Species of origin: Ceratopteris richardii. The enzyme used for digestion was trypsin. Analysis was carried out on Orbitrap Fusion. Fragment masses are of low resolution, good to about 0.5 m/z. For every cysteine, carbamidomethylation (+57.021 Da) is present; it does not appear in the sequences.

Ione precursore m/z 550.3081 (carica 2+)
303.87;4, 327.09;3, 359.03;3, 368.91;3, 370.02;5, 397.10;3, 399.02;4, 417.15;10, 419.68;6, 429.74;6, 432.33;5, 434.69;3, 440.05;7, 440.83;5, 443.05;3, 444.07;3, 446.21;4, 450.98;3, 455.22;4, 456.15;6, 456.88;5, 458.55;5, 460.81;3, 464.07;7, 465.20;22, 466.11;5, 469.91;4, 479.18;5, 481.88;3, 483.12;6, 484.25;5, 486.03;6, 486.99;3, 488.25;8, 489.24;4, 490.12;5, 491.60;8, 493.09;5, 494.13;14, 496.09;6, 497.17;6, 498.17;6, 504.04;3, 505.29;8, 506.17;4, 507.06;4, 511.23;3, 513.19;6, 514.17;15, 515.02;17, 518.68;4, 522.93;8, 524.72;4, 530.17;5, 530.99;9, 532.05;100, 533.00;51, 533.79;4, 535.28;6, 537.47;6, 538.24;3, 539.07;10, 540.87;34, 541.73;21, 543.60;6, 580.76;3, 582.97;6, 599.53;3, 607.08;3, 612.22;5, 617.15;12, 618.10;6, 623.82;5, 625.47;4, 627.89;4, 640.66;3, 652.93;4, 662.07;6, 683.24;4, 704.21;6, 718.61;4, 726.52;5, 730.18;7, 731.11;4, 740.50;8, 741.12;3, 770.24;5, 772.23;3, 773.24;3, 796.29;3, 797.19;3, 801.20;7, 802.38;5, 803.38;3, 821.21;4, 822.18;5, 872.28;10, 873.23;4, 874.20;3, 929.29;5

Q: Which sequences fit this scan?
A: AVQALEAIER - 99%

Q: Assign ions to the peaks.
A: 370.02 is b4; 417.15 is y3; 465.20 is b5-H2O or y8++; 483.12 is b5; 488.25 is y4; 515.02 is y9++; 540.87 is precursor-H2O++; 612.22 is b6; 617.15 is y5; 618.10 is y5 isotope; 683.24 is b7; 796.29 is b8

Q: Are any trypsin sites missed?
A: None present.

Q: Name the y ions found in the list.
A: y3, y4, y5 and y9.